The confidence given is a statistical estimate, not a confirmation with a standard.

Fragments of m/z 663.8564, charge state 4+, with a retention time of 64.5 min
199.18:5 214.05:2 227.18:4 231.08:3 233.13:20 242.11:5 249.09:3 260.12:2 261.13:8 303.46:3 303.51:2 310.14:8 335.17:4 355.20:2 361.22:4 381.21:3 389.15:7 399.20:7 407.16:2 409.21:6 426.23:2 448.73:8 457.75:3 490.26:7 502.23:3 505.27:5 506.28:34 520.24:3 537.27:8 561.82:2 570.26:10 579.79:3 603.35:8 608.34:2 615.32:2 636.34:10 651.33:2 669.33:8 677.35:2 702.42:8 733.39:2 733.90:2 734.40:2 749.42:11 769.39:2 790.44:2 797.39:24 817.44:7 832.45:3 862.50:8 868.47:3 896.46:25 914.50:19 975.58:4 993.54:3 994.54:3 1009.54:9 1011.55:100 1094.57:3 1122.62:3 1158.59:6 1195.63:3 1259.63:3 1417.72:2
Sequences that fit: {"M[Oxidation]LPPDVQVILLSATM[Oxidation]PPDVLEVSR": "very high, 99%"}
PTMs: oxidation on M1 and oxidation on M15
Formula: C117H198N28O37S2
Share of listed intensity explained: 80%
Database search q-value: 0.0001
Neutral mass: 2651.396 Da
Labelled peaks: 361.22 [y(3)], 490.26 [y(4)], 603.35 [y(5)], 702.42 [y(6)], 817.44 [y(7)], 914.50 [y(8)], 457.75 [y(8)^2], 1011.55 [y(9)], 506.28 [y(9)^2], 1158.59 [y(10)], 579.79 [y(10)^2], 1259.63 [y(11)], 261.13 [b(2)], 570.26 [b(5)], 669.33 [b(6)], 797.39 [b(7)], 896.46 [b(8)], 1009.54 [b(9)], 1122.62 [b(10)], 993.54 [y(9)-H2O], 733.39 [b(7)-CH4SO], 832.45 [b(8)-CH4SO], 233.13 [a(2)], 868.47 [a(8)], 199.18 [internal IL-CO], 227.18 [internal IL], 231.08 [internal TM[Oxidation]-H2O], 242.11 [internal SAT-H2O], 249.09 [internal TM[Oxidation]], 260.12 [internal SAT], 310.14 [internal PPD], 407.16 [internal SATM[Oxidation]], 409.21 [internal PPDV], 537.27 [internal PPDVQ], 636.34 [internal PPDVQV], 651.33 [internal PPDVLE], 994.54 [y(9)-H2O isotope]

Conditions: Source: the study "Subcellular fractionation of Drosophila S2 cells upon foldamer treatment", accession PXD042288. The sample originates from Drosophila melanogaster. Conditions of this sample: material: cultured cells; medium: Schneider's Drosophila medium; time: 48 h. The digestion used trypsin. Instrument used: Q Exactive HF. Fragmentation used: HCD.